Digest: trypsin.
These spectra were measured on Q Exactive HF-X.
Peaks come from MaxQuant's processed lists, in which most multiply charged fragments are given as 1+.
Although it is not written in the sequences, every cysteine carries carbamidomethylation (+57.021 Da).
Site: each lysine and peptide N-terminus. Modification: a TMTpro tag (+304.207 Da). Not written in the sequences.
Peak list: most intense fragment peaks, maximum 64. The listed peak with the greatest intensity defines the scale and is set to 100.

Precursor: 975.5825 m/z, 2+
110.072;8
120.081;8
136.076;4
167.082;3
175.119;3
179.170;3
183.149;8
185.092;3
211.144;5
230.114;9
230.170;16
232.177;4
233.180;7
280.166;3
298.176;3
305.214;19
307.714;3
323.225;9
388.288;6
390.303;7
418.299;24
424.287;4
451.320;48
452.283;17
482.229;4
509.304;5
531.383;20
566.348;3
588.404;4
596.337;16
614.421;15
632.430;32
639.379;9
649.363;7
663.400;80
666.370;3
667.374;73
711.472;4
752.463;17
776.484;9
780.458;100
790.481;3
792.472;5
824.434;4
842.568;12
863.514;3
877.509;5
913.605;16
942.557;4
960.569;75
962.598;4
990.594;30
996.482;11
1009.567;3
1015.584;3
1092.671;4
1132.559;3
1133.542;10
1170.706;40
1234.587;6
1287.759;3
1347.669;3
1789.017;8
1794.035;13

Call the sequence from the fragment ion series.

The precursor, m/z 975.5825 with charge state 2+, has neutral mass 1949.150 Da.

Beginning at water plus a proton (19.018), read the y ions from the C-terminus:
y1 451.320: +432.302 = K(+304.21)
y2 566.348: +115.028 = D
y3 663.400: +97.052 = P
y4 776.484: +113.084 = L/I
y5 863.514: +87.030 = S
y6 960.569: +97.055 = P
y8 1170.706: +210.137 = possibly L/I + P
From the final y ion to the full peptide (MH+): 779.45 = an unread stretch

b ions, from the N-terminus, starting at a proton (1.007):
b1 452.283: +451.276 = F with the terminal +304.21
b2 509.304: +57.021 = G
b3 596.337: +87.033 = S
b4 667.374: +71.037 = A
b5 780.458: +113.084 = L/I
b6 877.509: +97.051 = P
b7 990.594: +113.085 = L/I
b(n) 1287.759: +297.165 = an unread stretch
MH+ - H2O - last b ion: 644.39 = an unread stretch

The peptide in the match is FGSAIPIPSLPDK, at 1949.148 Da by calculation. The steps do not tell L from I, so the letters chosen there are not shown by the ladders.

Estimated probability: 99%
Fragment matches: 451.320 [y1]; 566.348 [y2]; 663.400 [y3]; 776.484 [y4]; 863.514 [y5]; 960.569 [y6]; 1170.706 [y8]; 452.283 [b1]; 509.304 [b2]; 596.337 [b3]; 667.374 [b4]; 780.458 [b5]; 877.509 [b6]; 990.594 [b7]; 1287.759 [b10]; 942.557 [y6-H2O]; 649.363 [b4-H2O]; 424.287 [a1]; 639.379 [a4]; 752.463 [a5]; 962.598 [a7]; 167.082 [int. PS-H2O]; 183.149 [int. IP-CO]; 185.092 [int. PS]; 211.144 [int. IP]; 280.166 [int. IPS-H2O]; 298.176 [int. IPS]; 120.081 [Imm-F]; 305.214 [intact tag]